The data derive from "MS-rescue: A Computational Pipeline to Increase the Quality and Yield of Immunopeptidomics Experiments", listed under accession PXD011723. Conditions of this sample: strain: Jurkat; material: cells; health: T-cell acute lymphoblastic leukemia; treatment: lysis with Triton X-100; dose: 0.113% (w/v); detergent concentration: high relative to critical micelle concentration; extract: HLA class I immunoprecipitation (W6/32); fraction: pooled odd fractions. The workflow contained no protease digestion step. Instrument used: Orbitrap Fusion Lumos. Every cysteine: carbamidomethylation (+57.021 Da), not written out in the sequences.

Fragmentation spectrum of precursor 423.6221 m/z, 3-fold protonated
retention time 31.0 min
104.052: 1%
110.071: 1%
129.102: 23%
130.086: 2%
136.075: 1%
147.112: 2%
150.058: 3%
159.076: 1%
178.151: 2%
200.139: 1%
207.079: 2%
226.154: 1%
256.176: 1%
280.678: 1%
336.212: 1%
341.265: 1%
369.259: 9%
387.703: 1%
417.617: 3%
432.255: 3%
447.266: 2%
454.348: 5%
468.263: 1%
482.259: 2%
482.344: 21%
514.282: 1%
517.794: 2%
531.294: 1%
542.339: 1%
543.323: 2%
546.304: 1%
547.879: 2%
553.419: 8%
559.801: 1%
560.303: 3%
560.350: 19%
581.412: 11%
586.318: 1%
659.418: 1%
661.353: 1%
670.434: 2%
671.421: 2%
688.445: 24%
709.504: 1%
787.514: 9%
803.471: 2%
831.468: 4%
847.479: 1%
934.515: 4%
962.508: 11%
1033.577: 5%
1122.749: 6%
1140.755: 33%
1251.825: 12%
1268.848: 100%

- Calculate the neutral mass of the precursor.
  1267.844 Da, which is the difference m/z − 1.00728 multiplied by 3.

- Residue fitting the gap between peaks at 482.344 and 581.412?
  Gap of 99.068 observed, consistent with residue mass 99.068 for valine (V).

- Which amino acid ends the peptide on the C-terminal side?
  Lysine, symbol K.

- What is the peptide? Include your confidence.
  {"RVLLVKIRSGK": "99%"}

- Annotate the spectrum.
  129.102 (y(1)-H2O+); 130.086 (y(1)-NH3+); 147.112 (y(1)+); 256.176 (b(2)+); 280.678 (y(5)++); 336.212 (y(6)-NH3++); 341.265 (a(3)+); 369.259 (b(3)+); 417.617 (precursor-H2O+++); 447.266 (y(4)+); 454.348 (a(4)+); 482.344 (b(4)+); 542.339 (y(5)-H2O+); 543.323 (y(5)-NH3+); 553.419 (a(5)+); 560.350 (y(5)+); 581.412 (b(5)+); 670.434 (y(6)-H2O+); 671.421 (y(6)-NH3+); 688.445 (y(6)+); 709.504 (b(6)+); 787.514 (y(7)+); 1122.749 (b(10)+); 1268.848 (precursor+)

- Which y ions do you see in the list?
  y1, y4, y5, y6 and y7.

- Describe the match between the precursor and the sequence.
  m/z calculated: 423.6224. Resulting error: -0.6 ppm.

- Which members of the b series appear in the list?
  b2, b3, b4, b5, b6 and b10.

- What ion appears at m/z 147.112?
  Ion y(1)+ is the peak at m/z 147.112: the last residue (K), charge 1+.